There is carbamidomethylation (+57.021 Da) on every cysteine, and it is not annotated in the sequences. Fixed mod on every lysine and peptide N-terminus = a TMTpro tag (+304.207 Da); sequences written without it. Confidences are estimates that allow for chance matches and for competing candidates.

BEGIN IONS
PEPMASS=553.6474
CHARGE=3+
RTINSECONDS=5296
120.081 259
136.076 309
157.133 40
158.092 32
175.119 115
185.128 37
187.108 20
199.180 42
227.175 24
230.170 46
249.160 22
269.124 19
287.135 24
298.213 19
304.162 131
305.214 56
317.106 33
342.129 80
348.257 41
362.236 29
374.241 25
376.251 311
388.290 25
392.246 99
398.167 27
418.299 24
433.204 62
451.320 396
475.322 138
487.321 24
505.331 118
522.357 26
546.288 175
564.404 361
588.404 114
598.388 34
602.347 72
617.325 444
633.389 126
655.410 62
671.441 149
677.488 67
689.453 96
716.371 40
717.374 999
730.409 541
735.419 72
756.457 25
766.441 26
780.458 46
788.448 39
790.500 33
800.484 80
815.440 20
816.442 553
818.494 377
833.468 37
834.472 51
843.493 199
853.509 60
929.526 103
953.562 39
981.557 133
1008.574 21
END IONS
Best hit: APEDVILALEER
Conf.: 0.99
Modified residues: only the fixed ones; Molecular formula: C67[13C]7H124N16[15N]2O24; Share of listed intensity explained: 53%; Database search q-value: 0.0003; Source protein: U6 small nuclear RNA (adenine-(43)-N(6))-methyltransferase (Mettl16, D3Z9M1); Organism: Rattus norvegicus; Measured neutral mass: 1657.920 Da
Assignments: int(LA-CO) (157.133); y1-NH3 (158.092); y1 (175.119); int(LA) (185.128); int(IL-CO) (199.180); int(IL) (227.175); y2-NH3 (287.135); int(ILA) (298.213); y2 (304.162); cleaved tag (305.214); int(PED) (342.129); a1 (348.257); b1 (376.251); y3 (433.204); y4 (546.288); b3 (602.347); y5 (617.325); b4 (717.374); y6 (730.409); a5 (788.448); b5 (816.442); y7 (843.493); b6 (929.526)

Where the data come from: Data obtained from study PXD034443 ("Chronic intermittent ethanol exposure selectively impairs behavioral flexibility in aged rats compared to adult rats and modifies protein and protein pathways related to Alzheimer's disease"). The sample comes from Rattus norvegicus. The sample: material: hippocampus; time: young adult (8 weeks old at start); tmt mix: ethanol gavage and water gavage rats; fraction: 15. enzyme=trypsin. Mass spectrometer used: Q Exactive HF.